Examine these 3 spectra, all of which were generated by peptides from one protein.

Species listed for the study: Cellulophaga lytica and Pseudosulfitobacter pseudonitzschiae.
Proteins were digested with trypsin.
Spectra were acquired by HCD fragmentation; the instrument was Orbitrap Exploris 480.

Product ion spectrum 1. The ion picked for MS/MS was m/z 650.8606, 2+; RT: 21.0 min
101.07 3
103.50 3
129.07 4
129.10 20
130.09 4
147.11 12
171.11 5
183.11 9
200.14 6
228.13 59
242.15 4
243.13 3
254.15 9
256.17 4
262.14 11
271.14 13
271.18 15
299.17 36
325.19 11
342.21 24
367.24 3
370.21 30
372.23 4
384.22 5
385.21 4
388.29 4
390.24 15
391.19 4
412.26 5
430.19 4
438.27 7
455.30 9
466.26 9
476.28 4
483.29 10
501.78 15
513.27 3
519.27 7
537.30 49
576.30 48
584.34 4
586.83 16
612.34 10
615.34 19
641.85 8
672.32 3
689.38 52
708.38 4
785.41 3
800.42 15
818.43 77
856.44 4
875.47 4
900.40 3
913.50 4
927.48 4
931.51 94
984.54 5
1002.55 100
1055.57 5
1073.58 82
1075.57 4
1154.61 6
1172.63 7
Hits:
1) AGVAALELGEKDK 99%
Annotation: [(101.07, "a2"), (129.07, "b2"), (129.10, "y1-H2O"), (130.09, "y1-NH3"), (147.11, "y1"), (171.11, "int. VA"), (200.14, "a3"), (228.13, "b3"), (242.15, "int. VAA"), (243.13, "int. LE"), (256.17, "int. AAL"), (262.14, "y2"), (271.18, "a4"), (299.17, "b4"), (342.21, "a5"), (370.21, "b5"), (372.23, "y3-H2O"), (385.21, "int. AALE"), (390.24, "y3"), (430.19, "int. GEKD"), (455.30, "a6"), (466.26, "y8 2+"), (483.29, "b6"), (501.78, "y9 2+"), (519.27, "y4"), (537.30, "y10 2+"), (576.30, "y5"), (584.34, "a7"), (586.83, "y11 2+"), (612.34, "b7"), (615.34, "y12 2+"), (641.85, "p-H2O 2+"), (689.38, "y6"), (800.42, "y7-H2O"), (818.43, "y7"), (913.50, "y8-H2O"), (931.51, "y8"), (984.54, "y9-H2O"), (1002.55, "y9"), (1055.57, "y10-H2O"), (1073.58, "y10"), (1154.61, "b12")]

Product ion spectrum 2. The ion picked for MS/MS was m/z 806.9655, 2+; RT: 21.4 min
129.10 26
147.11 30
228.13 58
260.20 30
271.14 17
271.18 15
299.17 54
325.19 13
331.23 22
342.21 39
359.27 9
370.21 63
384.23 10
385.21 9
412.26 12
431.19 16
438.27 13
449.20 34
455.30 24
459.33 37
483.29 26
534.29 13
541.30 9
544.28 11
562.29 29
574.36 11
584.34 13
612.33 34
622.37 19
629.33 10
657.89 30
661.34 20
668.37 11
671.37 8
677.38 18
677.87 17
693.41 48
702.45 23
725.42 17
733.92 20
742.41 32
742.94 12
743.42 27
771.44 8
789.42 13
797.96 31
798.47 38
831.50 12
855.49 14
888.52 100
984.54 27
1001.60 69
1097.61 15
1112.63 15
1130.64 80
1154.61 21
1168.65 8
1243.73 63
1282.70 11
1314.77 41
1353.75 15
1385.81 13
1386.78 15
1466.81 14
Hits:
1) AGVAALELGEKDKALK 99%
Annotation: [(129.10, "y1-H2O"), (147.11, "y1"), (228.13, "b3"), (260.20, "y2"), (271.18, "a4"), (299.17, "b4"), (331.23, "y3"), (342.21, "a5"), (370.21, "b5"), (455.30, "a6"), (459.33, "y4"), (483.29, "b6"), (574.36, "y5"), (584.34, "a7"), (612.33, "b7"), (622.37, "y11 2+"), (657.89, "y12 2+"), (668.37, "b14-H2O 2+"), (677.38, "b14 2+"), (693.41, "y13 2+"), (702.45, "y6"), (725.42, "b8"), (733.92, "b15 2+"), (742.94, "y14 2+"), (771.44, "y15 2+"), (797.96, "p-H2O 2+"), (798.47, "p-H2O 2+ iso1"), (831.50, "y7"), (888.52, "y8"), (1001.60, "y9"), (1112.63, "y10-H2O"), (1130.64, "y10"), (1154.61, "b12"), (1243.73, "y11"), (1282.70, "b13"), (1314.77, "y12"), (1353.75, "b14"), (1385.81, "y13"), (1466.81, "b15")]

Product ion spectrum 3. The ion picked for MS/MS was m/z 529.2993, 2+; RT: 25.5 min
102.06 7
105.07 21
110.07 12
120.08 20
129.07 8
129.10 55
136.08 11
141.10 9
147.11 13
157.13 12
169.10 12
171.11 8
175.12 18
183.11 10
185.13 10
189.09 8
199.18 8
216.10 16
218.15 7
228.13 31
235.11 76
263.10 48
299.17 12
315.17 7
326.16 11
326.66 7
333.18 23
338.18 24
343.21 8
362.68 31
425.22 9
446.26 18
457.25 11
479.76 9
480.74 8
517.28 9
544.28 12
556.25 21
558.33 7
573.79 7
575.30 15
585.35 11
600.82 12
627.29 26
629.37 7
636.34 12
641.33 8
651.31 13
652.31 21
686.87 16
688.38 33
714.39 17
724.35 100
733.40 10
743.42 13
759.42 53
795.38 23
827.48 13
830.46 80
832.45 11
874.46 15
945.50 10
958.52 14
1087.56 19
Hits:
1) AGVAALELGEK 99%
Annotation: [(102.06, "imm. E"), (129.07, "b2"), (129.10, "y1-H2O"), (147.11, "y1"), (228.13, "b3"), (299.17, "b4"), (315.17, "y3-H2O"), (333.18, "y3"), (446.26, "y4"), (575.30, "y5"), (688.38, "y6"), (759.42, "y7"), (830.46, "y8")]
Likely also present: SQTAIEMLEKNPAR (3+, m/z 529.94): y1 175.12, b2 216.10, y3 343.21, y4 457.25, y5 585.35, y6 714.39, y7 827.48, y8 958.52, y9 1087.56

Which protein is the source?
Tetratricopeptide TPR_2 repeat-containing protein (Celly_0260, F0RH57, Cellulophaga lytica).

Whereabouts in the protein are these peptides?
AGVAALELGEK (212-222), AGVAALELGEKDK (212-224), AGVAALELGEKDKALK (212-227).

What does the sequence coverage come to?
Sequence coverage: 16/253 residues, 6%.